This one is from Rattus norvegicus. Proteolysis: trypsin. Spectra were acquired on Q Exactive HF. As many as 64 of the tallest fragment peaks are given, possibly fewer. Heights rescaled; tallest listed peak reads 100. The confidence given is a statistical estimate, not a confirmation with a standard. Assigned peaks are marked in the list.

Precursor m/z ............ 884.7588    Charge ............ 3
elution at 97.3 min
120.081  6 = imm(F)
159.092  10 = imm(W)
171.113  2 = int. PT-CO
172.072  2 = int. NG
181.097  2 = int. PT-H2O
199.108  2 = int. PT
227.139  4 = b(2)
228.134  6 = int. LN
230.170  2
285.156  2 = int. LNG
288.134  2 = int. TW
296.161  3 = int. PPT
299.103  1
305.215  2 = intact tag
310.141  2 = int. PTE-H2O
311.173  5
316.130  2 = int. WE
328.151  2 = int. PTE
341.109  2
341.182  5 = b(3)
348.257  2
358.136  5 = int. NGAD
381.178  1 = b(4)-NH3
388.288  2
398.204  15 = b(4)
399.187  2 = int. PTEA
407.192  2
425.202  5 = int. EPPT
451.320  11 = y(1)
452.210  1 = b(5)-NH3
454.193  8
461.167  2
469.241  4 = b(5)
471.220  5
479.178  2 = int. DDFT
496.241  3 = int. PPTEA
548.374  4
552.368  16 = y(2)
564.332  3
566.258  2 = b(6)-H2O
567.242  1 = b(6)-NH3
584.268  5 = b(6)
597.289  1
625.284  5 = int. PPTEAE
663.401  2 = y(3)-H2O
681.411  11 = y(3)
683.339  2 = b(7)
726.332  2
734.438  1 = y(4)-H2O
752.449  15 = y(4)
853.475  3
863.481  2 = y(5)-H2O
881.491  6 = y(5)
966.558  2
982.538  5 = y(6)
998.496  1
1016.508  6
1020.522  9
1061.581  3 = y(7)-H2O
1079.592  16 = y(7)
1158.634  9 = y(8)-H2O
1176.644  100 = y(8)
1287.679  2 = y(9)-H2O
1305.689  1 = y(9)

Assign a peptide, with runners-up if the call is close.
(ac)-ALNGADVDDFTWEPPTEAETK(tmtpro)
Certainty: 99%